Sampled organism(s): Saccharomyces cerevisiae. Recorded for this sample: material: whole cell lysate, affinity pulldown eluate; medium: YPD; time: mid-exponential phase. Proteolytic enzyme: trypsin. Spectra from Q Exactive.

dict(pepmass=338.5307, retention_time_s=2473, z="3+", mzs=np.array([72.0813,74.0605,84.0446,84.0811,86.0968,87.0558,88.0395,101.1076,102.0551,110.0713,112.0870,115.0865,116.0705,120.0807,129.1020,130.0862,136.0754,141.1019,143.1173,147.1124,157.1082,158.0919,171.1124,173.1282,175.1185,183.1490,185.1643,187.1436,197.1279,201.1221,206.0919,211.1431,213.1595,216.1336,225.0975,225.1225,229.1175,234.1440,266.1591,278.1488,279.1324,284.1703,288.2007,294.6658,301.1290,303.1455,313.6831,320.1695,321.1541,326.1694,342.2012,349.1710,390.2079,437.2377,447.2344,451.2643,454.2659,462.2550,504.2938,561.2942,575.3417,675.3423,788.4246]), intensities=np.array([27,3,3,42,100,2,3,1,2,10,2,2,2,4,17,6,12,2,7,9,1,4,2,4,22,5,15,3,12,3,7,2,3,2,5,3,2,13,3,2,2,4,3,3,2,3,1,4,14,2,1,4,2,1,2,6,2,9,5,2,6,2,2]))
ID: KPLDLYHK (99%)
Mods: none
Explained intensity: 49%
Bond coverage: 6 of 7
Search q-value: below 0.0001
Protein: tRNA-dihydrouridine(47) synthase [NAD(P)(+)] (DUS3, Q06053)
Taxon: Saccharomyces cerevisiae
Order taken from the database: K1-P2
Assigned peaks: {"y1 2+": 74.0605, "imm. K-NH3": 84.0811, "imm. L/I": 86.0968, "imm. D": 88.0395, "a1": 101.1076, "imm. H": 110.0713, "y1-H2O": 129.1020, "y1-NH3": 130.0862, "imm. Y": 136.0754, "y1": 147.1124, "y2-H2O": 266.1591, "y2": 284.1703, "int. PLD": 326.1694, "int. LDL": 342.2012, "b4-NH3": 437.2377, "y3": 447.2344, "b4": 454.2659, "y5": 675.3423, "y6": 788.4246}